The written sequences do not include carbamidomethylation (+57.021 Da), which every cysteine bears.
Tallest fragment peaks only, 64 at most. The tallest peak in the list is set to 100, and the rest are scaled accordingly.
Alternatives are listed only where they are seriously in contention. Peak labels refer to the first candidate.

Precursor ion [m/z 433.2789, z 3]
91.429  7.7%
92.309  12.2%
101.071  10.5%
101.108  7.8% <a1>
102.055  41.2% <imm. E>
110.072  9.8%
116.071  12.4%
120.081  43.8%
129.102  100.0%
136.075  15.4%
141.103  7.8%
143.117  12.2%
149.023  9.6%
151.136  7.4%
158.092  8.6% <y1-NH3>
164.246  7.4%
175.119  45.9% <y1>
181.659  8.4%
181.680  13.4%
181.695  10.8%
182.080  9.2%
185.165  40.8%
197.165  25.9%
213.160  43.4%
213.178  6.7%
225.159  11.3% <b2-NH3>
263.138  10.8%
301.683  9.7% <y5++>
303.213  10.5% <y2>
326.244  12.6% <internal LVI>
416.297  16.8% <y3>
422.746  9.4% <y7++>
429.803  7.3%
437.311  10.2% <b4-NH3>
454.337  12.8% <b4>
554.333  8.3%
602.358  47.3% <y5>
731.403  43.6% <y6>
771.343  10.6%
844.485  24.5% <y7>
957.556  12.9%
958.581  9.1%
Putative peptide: KLVILEGELKR
Match probability: 0.99
Next best: -
Modifications: none | Formula: C59H108N16O16 | From protein: Tropomyosin alpha-4 chain (Tpm4, Q6IRU2) | Measured neutral mass: 1296.815 Da | Order taken from the database: K1-I4, G7-E8

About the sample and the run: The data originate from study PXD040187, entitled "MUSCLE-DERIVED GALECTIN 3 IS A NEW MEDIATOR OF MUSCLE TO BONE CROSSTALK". The origin of the sample is Mus musculus. The proteins had been digested by trypsin. Recorded on Q Exactive.